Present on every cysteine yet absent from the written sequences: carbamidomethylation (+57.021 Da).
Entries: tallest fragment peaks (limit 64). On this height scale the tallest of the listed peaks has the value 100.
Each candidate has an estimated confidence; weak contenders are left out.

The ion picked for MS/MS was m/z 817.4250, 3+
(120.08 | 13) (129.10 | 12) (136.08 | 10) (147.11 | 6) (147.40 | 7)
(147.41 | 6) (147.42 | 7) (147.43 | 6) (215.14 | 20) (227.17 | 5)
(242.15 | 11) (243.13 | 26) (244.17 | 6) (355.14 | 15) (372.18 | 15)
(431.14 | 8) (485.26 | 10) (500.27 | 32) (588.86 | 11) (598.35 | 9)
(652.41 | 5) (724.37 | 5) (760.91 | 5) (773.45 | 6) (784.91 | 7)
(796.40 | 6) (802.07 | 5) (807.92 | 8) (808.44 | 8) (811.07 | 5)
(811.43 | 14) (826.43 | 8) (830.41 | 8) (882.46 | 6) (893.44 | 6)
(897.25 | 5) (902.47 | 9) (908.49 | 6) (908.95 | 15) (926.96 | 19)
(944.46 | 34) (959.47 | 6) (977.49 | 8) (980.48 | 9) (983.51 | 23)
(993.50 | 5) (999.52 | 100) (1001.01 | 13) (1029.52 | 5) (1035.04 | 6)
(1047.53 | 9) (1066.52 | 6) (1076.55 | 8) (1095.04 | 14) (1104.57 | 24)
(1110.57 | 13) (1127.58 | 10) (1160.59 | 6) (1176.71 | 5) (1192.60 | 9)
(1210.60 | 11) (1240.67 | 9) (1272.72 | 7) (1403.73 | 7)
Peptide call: LEELLNSTFYLQPADVYGHLK (very strong, 99%)
Mods: none; Formula: C114H172N26O34; Error: +0.1 ppm; Order not shown by the fragments: L1-E2, N6-S7, T8-F9, A14-L20
Fragment annotation: imm F = 120.08; y1-H2O = 129.10; imm Y = 136.08; y1 = 147.11; a2 = 215.14; int(LL) = 227.17; int(LQ) = 242.15; b2 = 243.13; b3 = 372.18; b4 = 485.26; y9 2+ = 500.27; b5 = 598.35; prec-H2O 3+ = 811.43; y14 2+ = 826.43; b8-H2O = 882.46; y8 = 902.47; y16 2+ = 926.96; y17 2+ = 983.51; y9 = 999.52; b9-H2O = 1029.52; b9 = 1047.53; y19 2+ = 1104.57; y10 = 1127.58; y20-NH3 2+ = 1160.59; b10 = 1210.60; y11 = 1240.67; y12 = 1403.73

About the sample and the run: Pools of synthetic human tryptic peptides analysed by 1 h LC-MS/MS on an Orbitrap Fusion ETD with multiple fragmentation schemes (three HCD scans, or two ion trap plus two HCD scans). Experimental condition: run type: standard. Fragmentation by HCD. Source: synthetic peptides.